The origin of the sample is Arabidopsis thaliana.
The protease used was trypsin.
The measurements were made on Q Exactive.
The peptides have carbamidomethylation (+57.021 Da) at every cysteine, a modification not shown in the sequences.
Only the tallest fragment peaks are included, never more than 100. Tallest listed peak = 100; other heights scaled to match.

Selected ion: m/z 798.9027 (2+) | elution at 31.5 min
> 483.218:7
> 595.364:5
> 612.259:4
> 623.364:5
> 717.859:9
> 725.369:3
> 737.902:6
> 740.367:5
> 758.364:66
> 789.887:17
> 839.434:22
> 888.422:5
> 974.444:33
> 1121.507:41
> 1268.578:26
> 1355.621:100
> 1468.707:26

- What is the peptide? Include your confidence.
  KLSFFSEPQQEEK (secure, 99%)

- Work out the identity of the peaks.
  y6 = 758.364, y8 = 974.444, y9 = 1121.507, y10 = 1268.578, y11 = 1355.621, y12 = 1468.707, b5 = 623.364, b7 = 839.434, y6-H2O = 740.367, a5 = 595.364, prec-H2O(2+) = 789.887, internal EPQQ = 483.218

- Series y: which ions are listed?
  y6, y8, y9, y10, y11 and y12.

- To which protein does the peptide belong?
  Protein TIC 214 (TIC214, P56785), residues 552 to 564.

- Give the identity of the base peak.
  The m/z 1355.621 peak is y11, meaning the last 11 residues (SFFSEPQQEEK), charge 1+.

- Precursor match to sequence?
  Expected m/z 798.8988; deviation +4.8 ppm.